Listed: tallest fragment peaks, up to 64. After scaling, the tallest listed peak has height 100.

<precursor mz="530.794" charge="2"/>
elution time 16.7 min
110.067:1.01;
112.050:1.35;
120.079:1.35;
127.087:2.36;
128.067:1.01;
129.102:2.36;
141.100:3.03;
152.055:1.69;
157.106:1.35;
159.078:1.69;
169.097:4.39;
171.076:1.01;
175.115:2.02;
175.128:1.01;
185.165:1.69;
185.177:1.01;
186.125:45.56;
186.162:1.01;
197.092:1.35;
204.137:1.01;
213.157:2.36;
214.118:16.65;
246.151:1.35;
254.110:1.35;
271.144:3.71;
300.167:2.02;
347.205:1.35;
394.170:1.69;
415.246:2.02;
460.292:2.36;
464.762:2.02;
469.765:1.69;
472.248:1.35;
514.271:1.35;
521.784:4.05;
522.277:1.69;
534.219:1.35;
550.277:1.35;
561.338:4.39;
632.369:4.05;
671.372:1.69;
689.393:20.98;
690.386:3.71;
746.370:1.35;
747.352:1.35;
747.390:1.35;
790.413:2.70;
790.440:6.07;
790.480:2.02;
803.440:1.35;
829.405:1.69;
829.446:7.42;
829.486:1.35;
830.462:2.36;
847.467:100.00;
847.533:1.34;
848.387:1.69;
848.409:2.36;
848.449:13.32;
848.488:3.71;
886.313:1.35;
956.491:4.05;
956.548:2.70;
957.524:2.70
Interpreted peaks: 246.151 is y2, 347.205 is y3, 460.292 is y4, 561.338 is y5, 632.369 is y6, 689.393 is y7, 790.440 is y8, 847.467 is y9, 214.118 is b2, 271.144 is b3, 671.372 is y7-H2O, 829.446 is y9-H2O, 464.762 is y10-H2O²⁺, 197.092 is b2-NH3, 254.110 is b3-NH3, 186.125 is a2, 521.784 is precursor-H2O²⁺, 522.277 is precursor-NH3²⁺, 159.078 is internal GT
Top candidate: NVGTGATITAR
Match probability: 99%
Mods: none
Theoretical neutral mass: 1059.5673 Da
Matched intensity: 70%
Backbone bonds with an ion: 8 of 10
Measured neutral mass: 1059.573 Da
Residues the ladder does not order: N1-V2, A10-R11

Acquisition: organism=Cannabis sativa. About 50 mg hypocotyl lysed (PreOmics iST), homogenized, sequentially extracted into 3 cell wall protein fractions, Bradford quantified, 50 µg digested (iST); nanoLC (Eksigent NanoLC-425) coupled to TripleTOF 6600+. Experimental condition: material: hypocotyl; treatment: cadmium + silicon. The protease here was trypsin. MS/MS on TripleTOF 6600, fragmentation by CID.